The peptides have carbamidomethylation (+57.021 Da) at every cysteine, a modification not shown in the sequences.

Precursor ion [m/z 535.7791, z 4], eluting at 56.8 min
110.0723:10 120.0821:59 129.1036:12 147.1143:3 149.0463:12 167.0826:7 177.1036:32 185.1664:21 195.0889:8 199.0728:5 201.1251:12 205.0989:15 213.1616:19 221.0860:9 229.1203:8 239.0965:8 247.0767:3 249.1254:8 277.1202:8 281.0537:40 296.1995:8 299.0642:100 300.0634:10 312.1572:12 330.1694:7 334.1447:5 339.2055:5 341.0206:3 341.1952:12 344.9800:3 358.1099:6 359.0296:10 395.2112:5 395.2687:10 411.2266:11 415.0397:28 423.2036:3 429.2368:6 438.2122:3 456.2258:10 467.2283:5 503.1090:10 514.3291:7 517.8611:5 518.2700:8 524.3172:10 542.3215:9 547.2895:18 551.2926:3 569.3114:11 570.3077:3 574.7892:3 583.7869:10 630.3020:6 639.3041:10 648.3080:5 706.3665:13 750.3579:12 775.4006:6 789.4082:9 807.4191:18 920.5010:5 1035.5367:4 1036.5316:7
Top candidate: LVESLVGFEMDITHLDGHK (almost certain, 99%)
Modifications: none
Formula: C95H150N24O30S
Error: +9.5 ppm
Intensity explained: 45%
Taxon: Homo sapiens
Precursor neutral mass: 2139.087 Da
Ions assigned: [(120.0821, "immonium F"), (185.1664, "a2"), (213.1616, "b2"), (807.4191, "y7"), (706.3665, "y6"), (129.1036, "y1-H2O"), (341.1952, "y3"), (312.1572, "internal ESL-H2O"), (750.3579, "y13²⁺"), (411.2266, "b4-H2O"), (569.3114, "y5"), (110.0723, "immonium H"), (639.3041, "y11-H2O²⁺"), (524.3172, "b5-H2O"), (456.2258, "y4"), (583.7869, "y10²⁺"), (789.4082, "y7-H2O"), (542.3215, "b5"), (518.2700, "y9²⁺"), (514.3291, "a5"), (330.1694, "internal ESL"), (429.2368, "b4"), (648.3080, "y11²⁺"), (467.2283, "internal DITH"), (334.1447, "internal GFE"), (920.5010, "y8"), (395.2112, "y7-H2O²⁺"), (1035.5367, "y9"), (438.2122, "y4-H2O"), (423.2036, "internal HLDG"), (574.7892, "y10-H2O²⁺"), (147.1143, "y1"), (551.2926, "y5-H2O")]

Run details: The sample derives from Homo sapiens. The fragmentation method was HCD.